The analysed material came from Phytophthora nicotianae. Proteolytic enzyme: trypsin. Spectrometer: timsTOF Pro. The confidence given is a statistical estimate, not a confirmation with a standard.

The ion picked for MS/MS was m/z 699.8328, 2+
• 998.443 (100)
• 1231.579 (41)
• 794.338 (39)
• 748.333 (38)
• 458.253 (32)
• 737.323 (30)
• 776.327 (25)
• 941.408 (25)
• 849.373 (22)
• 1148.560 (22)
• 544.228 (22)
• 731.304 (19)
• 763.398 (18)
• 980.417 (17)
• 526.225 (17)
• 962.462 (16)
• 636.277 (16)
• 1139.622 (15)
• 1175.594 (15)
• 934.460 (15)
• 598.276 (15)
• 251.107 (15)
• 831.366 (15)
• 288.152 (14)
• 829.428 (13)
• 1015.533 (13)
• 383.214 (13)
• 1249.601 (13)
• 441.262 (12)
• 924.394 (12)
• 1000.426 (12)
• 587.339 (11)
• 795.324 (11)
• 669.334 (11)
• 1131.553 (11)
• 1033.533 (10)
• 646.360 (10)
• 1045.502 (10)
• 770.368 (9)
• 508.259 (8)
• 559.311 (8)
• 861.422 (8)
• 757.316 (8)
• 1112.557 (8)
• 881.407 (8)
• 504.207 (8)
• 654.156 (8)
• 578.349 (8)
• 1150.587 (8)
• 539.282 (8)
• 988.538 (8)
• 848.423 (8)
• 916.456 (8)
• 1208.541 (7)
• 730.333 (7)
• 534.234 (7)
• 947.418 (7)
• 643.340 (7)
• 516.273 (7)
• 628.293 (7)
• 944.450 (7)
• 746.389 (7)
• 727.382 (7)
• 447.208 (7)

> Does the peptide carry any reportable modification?
No modification to report.

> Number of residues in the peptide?
Residues: 14.

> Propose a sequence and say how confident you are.
1) SVTIGFGTNGVDTM: very high, 99%

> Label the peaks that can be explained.
y2 251.107, b3 288.152, b5 458.253, y5-H2O 504.207, y6 636.277, y7 737.323, b8 763.398, y8-H2O 776.327, y8 794.338, b10-H2O 916.456, y9-NH3 924.394, b10 934.460, y9 941.408, y10-H2O 980.417, y10 998.443, b11-H2O 1015.533, b11 1033.533, b12-NH3 1131.553, b12 1148.560, b13-H2O 1231.579, b13 1249.601

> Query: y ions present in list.
y2, y6, y7, y8, y9 and y10.

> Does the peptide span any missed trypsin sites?
There are none.